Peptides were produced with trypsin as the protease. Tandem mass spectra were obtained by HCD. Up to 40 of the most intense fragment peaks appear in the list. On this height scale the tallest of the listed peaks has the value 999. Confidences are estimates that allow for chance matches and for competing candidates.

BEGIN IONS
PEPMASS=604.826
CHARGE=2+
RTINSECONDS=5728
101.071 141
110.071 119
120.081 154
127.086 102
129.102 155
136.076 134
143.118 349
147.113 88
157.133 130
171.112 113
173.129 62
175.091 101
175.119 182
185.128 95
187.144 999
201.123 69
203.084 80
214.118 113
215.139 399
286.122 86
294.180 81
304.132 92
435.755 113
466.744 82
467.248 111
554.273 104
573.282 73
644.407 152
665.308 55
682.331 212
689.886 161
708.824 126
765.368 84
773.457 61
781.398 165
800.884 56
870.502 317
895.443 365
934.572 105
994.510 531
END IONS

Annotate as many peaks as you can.
175.119 [y1+]; 554.273 [y4+]; 682.331 [y5+]; 781.398 [y6+]; 895.443 [y7+]; 994.510 [y8+]; 215.139 [b2+]; 665.308 [y5-NH3+]; 187.144 [a2+]; 214.118 [internal VN]; 101.071 [imm(Q)]; 120.081 [imm(F)]

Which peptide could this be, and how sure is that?
TIVNVQTMFR
Estimated confidence: near certain

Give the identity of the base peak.
m/z 187.144 represents a2+, namely the first 2 residues (TI), charge 1+, minus CO.

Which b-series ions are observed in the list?
b2.

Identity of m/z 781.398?
m/z 781.398 corresponds to y6+, i.e. the last 6 residues (VQTMFR), charge 1+.

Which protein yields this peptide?
Potassium channel subfamily T member 1 (Kcnt1, Q6ZPR4, Mus musculus), residues 868 to 877 (not unique: other genes encoding it, 1).